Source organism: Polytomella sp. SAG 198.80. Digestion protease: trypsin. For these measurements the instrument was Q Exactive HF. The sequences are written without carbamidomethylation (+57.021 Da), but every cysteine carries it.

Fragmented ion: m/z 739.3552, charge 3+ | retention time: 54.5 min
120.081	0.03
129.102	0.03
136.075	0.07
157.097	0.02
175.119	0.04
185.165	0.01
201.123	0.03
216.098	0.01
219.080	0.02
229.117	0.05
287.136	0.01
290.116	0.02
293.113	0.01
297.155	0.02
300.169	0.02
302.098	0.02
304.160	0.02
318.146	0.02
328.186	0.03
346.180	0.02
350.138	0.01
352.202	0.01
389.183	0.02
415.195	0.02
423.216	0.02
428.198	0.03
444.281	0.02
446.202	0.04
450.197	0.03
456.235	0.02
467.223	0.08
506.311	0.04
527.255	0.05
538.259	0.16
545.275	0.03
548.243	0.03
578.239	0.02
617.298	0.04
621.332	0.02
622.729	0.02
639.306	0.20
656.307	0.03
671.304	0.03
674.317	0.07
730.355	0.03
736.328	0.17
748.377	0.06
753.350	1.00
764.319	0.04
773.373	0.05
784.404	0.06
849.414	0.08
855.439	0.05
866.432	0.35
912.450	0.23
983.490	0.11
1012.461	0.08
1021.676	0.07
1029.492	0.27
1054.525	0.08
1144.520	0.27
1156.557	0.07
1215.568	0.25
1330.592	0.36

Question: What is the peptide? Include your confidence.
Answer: GVASMVEVIDADYINTAYER, 0.99

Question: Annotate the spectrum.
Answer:
a2	129.102
imm. Y	136.075
b2	157.097
y1	175.119
internal VE-28	201.123
internal NT	216.098
internal SM	219.080
internal VE	229.117
y2-17	287.136
internal ASM	290.116
internal YE	293.113
b4-18	297.155
internal DAD	302.098
y2	304.160
internal SMV	318.146
internal VEV	328.186
internal VASM	389.183
b5-18	428.198
b5	446.202
y3-17	450.197
y3	467.223
b6-18	527.255
y4	538.259
b6	545.275
y5	639.306
b7-18	656.307
b7	674.317
y6-17	736.328
y6	753.350
b8	773.373
y7-17	849.414
y7	866.432
b10-18	983.490
y8-17	1012.461
y8	1029.492
b11-18	1054.525
y9	1144.520
y10	1215.568
y11	1330.592